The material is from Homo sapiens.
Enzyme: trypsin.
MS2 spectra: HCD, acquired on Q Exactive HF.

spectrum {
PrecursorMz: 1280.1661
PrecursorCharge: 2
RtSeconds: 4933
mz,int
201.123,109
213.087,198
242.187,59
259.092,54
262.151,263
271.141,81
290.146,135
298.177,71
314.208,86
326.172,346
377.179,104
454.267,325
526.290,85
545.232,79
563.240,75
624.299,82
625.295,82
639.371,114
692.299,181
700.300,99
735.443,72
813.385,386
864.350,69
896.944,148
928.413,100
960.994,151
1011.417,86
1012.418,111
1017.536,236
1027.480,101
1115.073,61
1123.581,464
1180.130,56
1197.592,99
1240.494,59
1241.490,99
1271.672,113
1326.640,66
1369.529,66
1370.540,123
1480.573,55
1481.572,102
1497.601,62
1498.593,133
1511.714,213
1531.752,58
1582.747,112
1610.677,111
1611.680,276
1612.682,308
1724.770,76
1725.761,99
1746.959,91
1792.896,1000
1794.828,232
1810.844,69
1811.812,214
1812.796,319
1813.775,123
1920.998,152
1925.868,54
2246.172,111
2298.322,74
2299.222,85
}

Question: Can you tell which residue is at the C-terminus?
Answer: Arginine, i.e. R.

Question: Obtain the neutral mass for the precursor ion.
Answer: Using (m/z − 1.00728) × 2, the mass is 2558.318 Da.

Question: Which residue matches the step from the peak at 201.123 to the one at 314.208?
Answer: The two peaks differ by 113.085; this matches leucine or isoleucine (L/I), residue mass 113.084.

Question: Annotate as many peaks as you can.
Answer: y17 (1792.90); y21++ (1123.58); y7 (813.39); int. IPD (326.17); int. PDIK (454.27); y2 (262.15); y19++ (1017.54); y14 (1511.71); int. PD (213.09); y18 (1921.00); y18++ (960.99); y17++ (896.94); b6 (639.37); p-NH3++ (1271.67); y15 (1582.75); y21 (2246.17); b2 (201.12); y3 (377.18); y9 (1027.48); y8 (928.41); y6 (700.30); y11 (1197.59); b17 (1746.96); b3 (314.21); b5 (526.29); y5-H2O (545.23); y5 (563.24); y12 (1326.64); y21-NH3++ (1115.07); int. IK (242.19); y22++ (1180.13)

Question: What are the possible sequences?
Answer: SLIPDIKPLAGQEAVVDLHADDSR (prob. 90%)

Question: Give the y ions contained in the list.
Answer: y2, y3, y5, y6, y7, y8, y9, y11, y12, y14, y15, y17, y18, y19, y21 and y22.

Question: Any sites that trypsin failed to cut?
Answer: Missed sites: 0.